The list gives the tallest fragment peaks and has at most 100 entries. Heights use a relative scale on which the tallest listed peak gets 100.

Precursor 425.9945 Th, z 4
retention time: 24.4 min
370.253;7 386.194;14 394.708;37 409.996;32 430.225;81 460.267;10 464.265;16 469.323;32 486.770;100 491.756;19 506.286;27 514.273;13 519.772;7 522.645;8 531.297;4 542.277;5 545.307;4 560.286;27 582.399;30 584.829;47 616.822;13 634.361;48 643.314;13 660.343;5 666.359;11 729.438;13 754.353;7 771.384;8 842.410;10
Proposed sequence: (cam)-AIKVIM(ox)LAQEEARR, probability 0.45 / AIK(cam)VIM(ox)LAQEEARR, probability 0.45
Too few site-determining ions to place the modification firmly.
Peak assignments, taking the likeliest candidate: y4 (531.30); y5 (660.34); y6++ (394.71); y7++ (430.23); y8++ (486.77); y9++ (560.29); y10++ (616.82); y11++ (666.36); b5 (582.40); b6 (729.44); y4-NH3 (514.27); y5-NH3 (643.31); y6-NH3 (771.38); y6-NH3++ (386.19); y7-NH3 (842.41); y10-CH4SO++ (584.83); y11-CH4SO++ (634.36); precursor-CH4SO++++ (410.00)

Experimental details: Source organism: Arabidopsis thaliana. Strep-Tactin XT affinity purification, SDS-PAGE, 6 gel slices per lane, in-gel trypsin digestion, nanoLC C18 100 min gradient, Q Exactive data-dependent MS/MS. Experimental condition: material: rosette leaf, StrepTactin affinity eluate. Proteins were cut into peptides with trypsin. Acquisition was done on Q Exactive.